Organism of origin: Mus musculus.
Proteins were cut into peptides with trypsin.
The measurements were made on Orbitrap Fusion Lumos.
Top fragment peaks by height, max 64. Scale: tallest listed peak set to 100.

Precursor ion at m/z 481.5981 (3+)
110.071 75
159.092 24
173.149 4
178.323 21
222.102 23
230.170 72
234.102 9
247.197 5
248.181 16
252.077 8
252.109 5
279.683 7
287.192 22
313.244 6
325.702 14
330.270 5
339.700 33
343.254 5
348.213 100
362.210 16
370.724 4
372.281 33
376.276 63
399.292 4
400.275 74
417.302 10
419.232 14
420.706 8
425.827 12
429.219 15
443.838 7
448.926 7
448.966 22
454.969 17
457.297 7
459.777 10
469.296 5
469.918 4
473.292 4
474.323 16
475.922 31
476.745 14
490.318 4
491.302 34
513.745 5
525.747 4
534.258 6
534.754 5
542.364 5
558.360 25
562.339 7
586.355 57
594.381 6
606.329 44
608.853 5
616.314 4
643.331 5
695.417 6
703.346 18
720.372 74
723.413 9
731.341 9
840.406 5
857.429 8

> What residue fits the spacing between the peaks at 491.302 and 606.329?
For a gap of 115.027, the match is aspartate (D), with residue mass 115.027.

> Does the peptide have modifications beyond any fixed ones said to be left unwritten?
Yes. What should be reported: a TMT 6/10/11-plex tag on the N-terminus, deamidation on N7 and a TMT 6/10/11-plex tag on K8.

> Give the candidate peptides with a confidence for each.
[TMT6plex]-GIWHNDN[Deamidated]K[TMT6plex]
Confidence: 99%
Close rivals: none

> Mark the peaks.
ion	m/z
y1+	376.276
y2+	491.302
y3+	606.329
y4+	720.372
y5+	857.429
y5++	429.219
b1+	287.192
b2+	400.275
b3+	586.355
b4+	723.413
b4++	362.210
b5++	419.232
b6++	476.745
b7++	534.258
y2-H2O+	473.292
y4-NH3+	703.346
y5-NH3+	840.406
y5-NH3++	420.706
y6-NH3++	513.745
b7-NH3++	525.747
a2+	372.281
a3+	558.360
a4+	695.417
precursor-NH3+++	475.922
HN internal	252.109
imm. H	110.071
imm. W	159.092
cleaved tag	230.170

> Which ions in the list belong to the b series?
b1, b2, b3, b4, b5, b6 and b7.